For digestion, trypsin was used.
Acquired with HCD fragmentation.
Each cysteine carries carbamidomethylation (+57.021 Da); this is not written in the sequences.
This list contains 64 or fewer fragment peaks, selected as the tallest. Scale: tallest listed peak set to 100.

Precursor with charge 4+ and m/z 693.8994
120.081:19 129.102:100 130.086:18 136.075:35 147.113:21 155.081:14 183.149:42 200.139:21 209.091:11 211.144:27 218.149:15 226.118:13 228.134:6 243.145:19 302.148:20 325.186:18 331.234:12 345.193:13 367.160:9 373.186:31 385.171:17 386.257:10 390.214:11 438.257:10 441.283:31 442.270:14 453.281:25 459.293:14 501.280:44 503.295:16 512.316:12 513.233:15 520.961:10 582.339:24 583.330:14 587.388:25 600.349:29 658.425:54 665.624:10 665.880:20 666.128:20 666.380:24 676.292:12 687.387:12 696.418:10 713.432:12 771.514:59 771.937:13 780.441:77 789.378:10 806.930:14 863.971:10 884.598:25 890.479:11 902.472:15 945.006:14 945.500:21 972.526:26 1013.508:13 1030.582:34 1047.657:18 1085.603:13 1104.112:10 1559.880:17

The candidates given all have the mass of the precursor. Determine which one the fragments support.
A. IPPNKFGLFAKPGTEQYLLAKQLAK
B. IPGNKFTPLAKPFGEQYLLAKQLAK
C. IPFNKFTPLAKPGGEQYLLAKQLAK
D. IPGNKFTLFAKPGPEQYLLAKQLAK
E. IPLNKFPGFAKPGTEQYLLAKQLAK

Choice E, IPLNKFPGFAKPGTEQYLLAKQLAK. b and y ion matches: 15 for A, 12 for B, 13 for C, 12 for D and 19 for E.

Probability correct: 0.99
What each peak is: 120.081 imm. F, 129.102 y(1)-H2O+, 130.086 y(1)-NH3+, 136.075 imm. Y, 147.113 y(1)+, 155.081 internal-PG, 183.149 a(2)+, 200.139 y(2)-H2O+, 211.144 b(2)+, 218.149 y(2)+, 228.134 internal-LN, 243.145 internal-NK, 302.148 internal-FPG, 325.186 internal-PLN, 331.234 y(3)+, 373.186 internal-PGFA, 385.171 internal-PGTE, 386.257 y(7)++, 390.214 internal-NKF, 441.283 y(4)-H2O+, 442.270 y(4)-NH3+, 453.281 internal-PLNK, 459.293 y(4)+, 501.280 internal-PGFAK, 503.295 internal-LNKF, 513.233 internal-PGTEQ, 587.388 y(5)+, 600.349 internal-PLNKF, 658.425 y(6)+, 676.292 internal-PGTEQY, 687.387 y(19)+++, 713.432 b(6)+, 771.514 y(7)+, 771.937 y(14)-NH3++, 780.441 y(14)++, 884.598 y(8)+, 945.006 b(17)++, 945.500 b(17)++ isotope, 1030.582 y(19)++, 1047.657 y(9)+, 1085.603 b(10)+, 1104.112 y(20)++, 1559.880 y(14)+